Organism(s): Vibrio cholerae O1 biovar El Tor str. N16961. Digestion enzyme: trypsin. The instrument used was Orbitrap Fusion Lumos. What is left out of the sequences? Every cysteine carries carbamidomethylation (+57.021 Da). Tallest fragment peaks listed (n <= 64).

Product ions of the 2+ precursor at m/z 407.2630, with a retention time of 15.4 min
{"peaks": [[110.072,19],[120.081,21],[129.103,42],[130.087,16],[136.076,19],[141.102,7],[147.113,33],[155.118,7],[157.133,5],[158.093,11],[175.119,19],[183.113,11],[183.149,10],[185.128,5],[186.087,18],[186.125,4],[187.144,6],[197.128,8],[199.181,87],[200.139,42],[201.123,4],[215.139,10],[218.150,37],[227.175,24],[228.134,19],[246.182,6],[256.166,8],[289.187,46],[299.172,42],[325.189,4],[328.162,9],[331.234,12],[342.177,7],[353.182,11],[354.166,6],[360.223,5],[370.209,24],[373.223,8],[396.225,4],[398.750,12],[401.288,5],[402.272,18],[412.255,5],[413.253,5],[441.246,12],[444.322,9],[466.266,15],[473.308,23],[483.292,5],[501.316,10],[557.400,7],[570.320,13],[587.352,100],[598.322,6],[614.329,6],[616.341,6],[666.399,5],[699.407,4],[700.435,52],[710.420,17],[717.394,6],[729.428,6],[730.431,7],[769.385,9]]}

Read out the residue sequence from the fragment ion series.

The neutral mass calculated from the precursor m/z 407.2630 and charge 2+ is 812.511 Da.

With water plus a proton (19.018) as the starting point, the y ladder from the C-terminus reads:
y1 147.113: +128.095 = K
y2 218.150: +71.037 = A
y3 289.187: +71.037 = A
y4 402.272: +113.085 = L/I
y5 473.308: +71.036 = A
y6 587.352: +114.044 = N
y7 700.435: +113.083 = L/I
MH+ minus the last y ion: 113.08 = L/I

b ions: N-terminus first, starting mass one proton (1.007):
b2 227.175: +226.168 = a gap consistent with L/I + L/I
b4 412.255: +185.080 = a gap consistent with A + N, or G + Q

The matched peptide reads ILNAIAAK and has a calculated mass of 812.512 Da. Note that the steps do not separate L from I.

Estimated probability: 99%
Fragment annotation: 147.11 [y1] | 218.15 [y2] | 289.19 [y3] | 402.27 [y4] | 473.31 [y5] | 587.35 [y6] | 700.44 [y7] | 227.18 [b2] | 412.26 [b4] | 129.10 [y1-H2O] | 130.09 [y1-NH3] | 200.14 [y2-H2O] | 201.12 [y2-NH3] | 570.32 [y6-NH3] | 199.18 [a2] | 398.75 [precursor-NH3²⁺] | 157.13 [int AI-CO] | 158.09 [int NA-CO] | 185.13 [int AI] | 186.09 [int NA] | 228.13 [int LN] | 256.17 [int AIA] | 299.17 [int LNA] | 370.21 [int NAIA]
Further peaks fit a co-eluting peptide: ICTLLDKPTR [z=3] - 175.12 [y1] | 373.22 [y3] | 501.32 [y4] | 616.34 [y5] | 729.43 [y6]